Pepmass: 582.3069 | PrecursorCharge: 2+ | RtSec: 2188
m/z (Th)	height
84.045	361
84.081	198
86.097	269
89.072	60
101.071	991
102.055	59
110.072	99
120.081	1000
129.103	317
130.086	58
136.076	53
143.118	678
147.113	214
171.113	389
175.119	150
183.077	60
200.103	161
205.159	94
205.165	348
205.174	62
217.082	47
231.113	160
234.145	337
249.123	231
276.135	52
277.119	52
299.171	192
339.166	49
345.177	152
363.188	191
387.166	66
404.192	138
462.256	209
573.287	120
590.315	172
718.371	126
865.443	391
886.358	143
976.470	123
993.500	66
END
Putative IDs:
- VAQFQQVESK | confident, 99%
Modifications: none
Molecular formula: C51H82N14O17
Cleavages seen: 8 of 9
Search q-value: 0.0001
Measured neutral mass: 1162.599 Da
Explained peaks: imm. E-H2O = 84.045 | imm. K-NH3 = 84.081 | imm. Q = 101.071 | imm. E = 102.055 | imm. F = 120.081 | y1-H2O = 129.103 | y1-NH3 = 130.086 | a2 = 143.118 | y1 = 147.113 | b2 = 171.113 | AQ internal = 200.103 | ES internal = 217.082 | y2 = 234.145 | QF internal = 276.135 | b3 = 299.171 | y3-H2O = 345.177 | y3 = 363.188 | QFQ internal = 404.192 | y4 = 462.256 | y5-NH3 = 573.287 | y5 = 590.315 | y6 = 718.371 | y7 = 865.443 | y8-NH3 = 976.470 | y8 = 993.500

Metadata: Proteolysis was carried out with trypsin. Instrument for these spectra: Q Exactive.